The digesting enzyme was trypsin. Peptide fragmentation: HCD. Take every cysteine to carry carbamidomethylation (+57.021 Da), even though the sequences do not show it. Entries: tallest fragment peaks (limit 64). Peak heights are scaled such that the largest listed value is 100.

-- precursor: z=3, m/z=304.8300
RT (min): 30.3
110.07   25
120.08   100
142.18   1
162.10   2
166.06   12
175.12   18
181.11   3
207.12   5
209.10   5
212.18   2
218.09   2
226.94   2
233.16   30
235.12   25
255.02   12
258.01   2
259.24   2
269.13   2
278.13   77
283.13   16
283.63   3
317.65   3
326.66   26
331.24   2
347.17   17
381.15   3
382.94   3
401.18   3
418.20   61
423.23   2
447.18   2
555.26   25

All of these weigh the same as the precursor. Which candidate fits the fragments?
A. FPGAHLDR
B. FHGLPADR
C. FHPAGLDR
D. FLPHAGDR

Answer: D
Number of matched b and y ions: 1 for A, 1 for B, 1 for C and 6 for D.

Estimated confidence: 90%
Ion assignments:
110.07,imm H
120.08,imm F
175.12,y1
181.11,HA-CO internal
207.12,PH-CO internal
209.10,HA internal
233.16,a2
235.12,PH internal
269.13,y5-H2O²⁺
278.13,y5²⁺
317.65,y6-H2O²⁺
326.66,y6²⁺
347.17,y3
381.15,HAGD internal
401.18,y4-NH3
418.20,y4
555.26,y5